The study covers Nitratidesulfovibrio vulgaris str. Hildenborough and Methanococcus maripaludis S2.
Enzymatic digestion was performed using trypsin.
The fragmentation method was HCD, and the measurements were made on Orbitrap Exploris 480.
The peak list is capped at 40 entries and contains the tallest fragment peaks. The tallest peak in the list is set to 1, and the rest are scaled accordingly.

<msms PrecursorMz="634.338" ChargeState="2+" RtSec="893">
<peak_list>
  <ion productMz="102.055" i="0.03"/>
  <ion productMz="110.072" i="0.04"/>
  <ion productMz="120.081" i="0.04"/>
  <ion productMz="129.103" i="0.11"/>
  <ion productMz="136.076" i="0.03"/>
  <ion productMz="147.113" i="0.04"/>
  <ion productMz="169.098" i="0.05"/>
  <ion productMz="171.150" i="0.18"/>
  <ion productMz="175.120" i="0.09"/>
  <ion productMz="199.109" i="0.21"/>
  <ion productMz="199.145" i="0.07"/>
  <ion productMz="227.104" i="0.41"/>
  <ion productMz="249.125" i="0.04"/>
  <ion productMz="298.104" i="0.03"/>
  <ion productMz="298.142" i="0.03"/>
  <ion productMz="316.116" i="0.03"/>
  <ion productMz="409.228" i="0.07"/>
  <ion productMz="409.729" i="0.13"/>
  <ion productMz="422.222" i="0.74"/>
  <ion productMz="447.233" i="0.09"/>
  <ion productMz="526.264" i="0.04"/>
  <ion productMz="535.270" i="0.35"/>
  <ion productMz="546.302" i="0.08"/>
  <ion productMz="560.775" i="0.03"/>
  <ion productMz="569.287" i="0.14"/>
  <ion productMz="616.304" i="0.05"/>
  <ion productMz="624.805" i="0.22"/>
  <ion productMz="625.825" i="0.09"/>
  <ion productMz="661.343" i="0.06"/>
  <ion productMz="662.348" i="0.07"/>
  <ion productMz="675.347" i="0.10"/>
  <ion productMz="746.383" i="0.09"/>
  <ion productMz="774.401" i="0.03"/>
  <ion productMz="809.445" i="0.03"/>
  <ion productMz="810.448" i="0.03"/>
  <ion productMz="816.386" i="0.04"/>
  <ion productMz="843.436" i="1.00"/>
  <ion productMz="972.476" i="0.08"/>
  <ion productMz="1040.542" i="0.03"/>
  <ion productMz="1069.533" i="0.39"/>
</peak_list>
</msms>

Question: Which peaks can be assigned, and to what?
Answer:
y_1+ 175.120
y_4+ 447.233
y_5+ 546.302
y_6+ 675.347
y_7+ 746.383
y_8+ 843.436
y_8++ 422.222
y_9+ 972.476
y_10+ 1069.533
y_10++ 535.270
b_2+ 199.145
y_10-H2O++ 526.264
a_2+ 171.150
parent-NH3++ 625.825
internal PA 169.098
internal PE-CO 199.109
internal PE 227.104
internal EPA 298.142
immonium E 102.055

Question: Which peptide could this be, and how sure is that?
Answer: VVPEPAEVSQGR (0.99)

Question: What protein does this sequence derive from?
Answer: CusB-like barrel-sandwich hybrid domain-containing protein (DVU_2636, Q728G7, Nitratidesulfovibrio vulgaris), residues 344 to 355.

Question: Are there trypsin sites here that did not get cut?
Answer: The peptide contains none.